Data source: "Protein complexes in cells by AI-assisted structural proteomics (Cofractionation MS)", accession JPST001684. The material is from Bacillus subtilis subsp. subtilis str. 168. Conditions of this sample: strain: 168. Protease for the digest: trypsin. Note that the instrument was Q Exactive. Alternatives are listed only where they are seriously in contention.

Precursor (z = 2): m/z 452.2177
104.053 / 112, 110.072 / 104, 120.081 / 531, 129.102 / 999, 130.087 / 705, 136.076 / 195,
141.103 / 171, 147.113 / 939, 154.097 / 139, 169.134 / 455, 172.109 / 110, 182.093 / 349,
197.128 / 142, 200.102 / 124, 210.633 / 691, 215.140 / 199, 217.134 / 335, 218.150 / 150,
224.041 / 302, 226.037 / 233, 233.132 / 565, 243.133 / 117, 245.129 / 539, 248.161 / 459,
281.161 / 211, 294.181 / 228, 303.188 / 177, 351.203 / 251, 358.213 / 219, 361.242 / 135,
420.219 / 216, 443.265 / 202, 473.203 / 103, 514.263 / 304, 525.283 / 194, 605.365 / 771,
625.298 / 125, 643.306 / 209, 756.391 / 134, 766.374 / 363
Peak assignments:
M immonium	104.053
F immonium	120.081
y1-H2O+	129.102
y1-NH3+	130.087
Y immonium	136.076
y1+	147.113
b2-CH4SO+	197.128
a2+	233.132
y2+	294.181
y3+	351.203
p-CH4SO++	420.219
y4+	514.263
y5-H2O+	625.298
y5+	643.306
y6+	756.391
Top candidate: M(+15.99)LEYGFK
Confidence in the match: confident
Modifications: oxidation on M1
Molecular formula: C42H62N8O12S
Calculated mass: 902.4208 Da
Error: +0.1 ppm
Explained intensity: 45%
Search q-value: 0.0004
From protein: Nicotinate phosphoribosyltransferase (pncB, O32090)
Order not shown by the fragments: none